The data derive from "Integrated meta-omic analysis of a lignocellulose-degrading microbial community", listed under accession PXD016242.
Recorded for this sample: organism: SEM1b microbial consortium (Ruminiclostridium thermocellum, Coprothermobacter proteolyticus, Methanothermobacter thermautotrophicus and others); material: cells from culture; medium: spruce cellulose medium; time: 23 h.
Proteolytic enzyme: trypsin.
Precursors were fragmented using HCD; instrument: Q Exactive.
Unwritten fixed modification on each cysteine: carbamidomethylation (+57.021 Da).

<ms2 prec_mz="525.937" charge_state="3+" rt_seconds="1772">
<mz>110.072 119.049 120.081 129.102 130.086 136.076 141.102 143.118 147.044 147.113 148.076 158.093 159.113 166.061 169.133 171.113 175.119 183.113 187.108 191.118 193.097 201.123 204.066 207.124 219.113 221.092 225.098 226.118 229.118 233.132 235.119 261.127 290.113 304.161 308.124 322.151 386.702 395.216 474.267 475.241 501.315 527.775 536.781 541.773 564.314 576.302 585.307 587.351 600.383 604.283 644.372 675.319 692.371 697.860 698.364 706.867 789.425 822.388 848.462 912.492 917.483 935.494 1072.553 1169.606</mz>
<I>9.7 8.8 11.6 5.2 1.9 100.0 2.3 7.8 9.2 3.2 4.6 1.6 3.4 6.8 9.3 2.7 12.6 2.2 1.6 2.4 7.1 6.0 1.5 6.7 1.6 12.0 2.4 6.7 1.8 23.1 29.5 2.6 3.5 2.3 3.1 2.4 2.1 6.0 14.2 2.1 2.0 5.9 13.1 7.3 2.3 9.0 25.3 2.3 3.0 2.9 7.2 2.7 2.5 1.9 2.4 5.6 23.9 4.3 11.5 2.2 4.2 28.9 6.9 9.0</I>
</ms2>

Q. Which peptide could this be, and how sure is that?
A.
1. YGSVPHSGFGIGLER [0.99]

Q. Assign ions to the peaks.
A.
mz,ion
110.072,immonium H
120.081,immonium F
136.076,immonium Y
143.118,internal GI-CO
158.093,y1-NH3
159.113,internal SV-CO
171.113,internal GI
175.119,y1
187.108,internal SV
193.097,a2
207.124,internal PH-CO
221.092,b2
225.098,internal HS
235.119,internal PH
290.113,b3-H2O
304.161,y2
308.124,b3
322.151,internal PHS
474.267,y4
527.775,y10-H2O++
536.781,y10++
576.302,y11-H2O++
585.307,y11++
587.351,y5
644.372,y6
697.860,y14-H2O++
698.364,y14-H2O++ 13C
706.867,y14++
848.462,y8
917.483,y9-H2O
935.494,y9
1072.553,y10
1169.606,y11

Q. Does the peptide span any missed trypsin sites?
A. Count: 0.